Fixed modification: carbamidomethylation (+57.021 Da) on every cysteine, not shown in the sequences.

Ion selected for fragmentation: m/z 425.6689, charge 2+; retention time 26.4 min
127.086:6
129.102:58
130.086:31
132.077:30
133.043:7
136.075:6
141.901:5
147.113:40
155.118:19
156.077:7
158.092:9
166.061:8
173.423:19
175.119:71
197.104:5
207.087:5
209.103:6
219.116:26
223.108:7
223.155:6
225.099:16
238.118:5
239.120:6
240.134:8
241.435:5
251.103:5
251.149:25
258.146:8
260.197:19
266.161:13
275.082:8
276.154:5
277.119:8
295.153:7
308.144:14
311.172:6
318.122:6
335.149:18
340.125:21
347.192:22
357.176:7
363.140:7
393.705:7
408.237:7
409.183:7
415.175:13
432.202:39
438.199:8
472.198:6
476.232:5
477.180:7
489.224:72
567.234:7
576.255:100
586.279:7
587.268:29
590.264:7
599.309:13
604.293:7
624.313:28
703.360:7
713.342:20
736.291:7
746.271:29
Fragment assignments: 175.119 = y1 +R, 335.149 = y2 +C, 432.202 = y3 +P, 489.224 = y4 +G, 576.255 = y5 +S, 736.291 = y6 +C, 275.082 = b2 +NC, 158.092 = y1-NH3, 318.122 = y2-NH3, 415.175 = y3-NH3, 472.198 = y4-NH3, 133.043 = imm(C(cam))
Proposed peptide: NCSGPCR
Probability correct: 0.99
Not ruled out: -
PTMs: only the fixed ones; Calculated monoisotopic mass: 849.3222 Da; Intensity explained: 34%; Backbone bonds with an ion: 6 of 6; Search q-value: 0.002; Source protein: CCN family member 2 (CCN2, P29279); Measured neutral mass: 849.323 Da; Specificity: one end was not made by the enzyme; Residues the ladder does not order: none

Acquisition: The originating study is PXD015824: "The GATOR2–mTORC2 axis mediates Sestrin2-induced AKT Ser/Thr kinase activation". Species of origin: Homo sapiens. The sample: strain: HepG2; material: cell lysate; extract: anti-Flag pull-down; time: 24 h after adenovirus. Digest: trypsin. Acquisition: HCD on Orbitrap Fusion.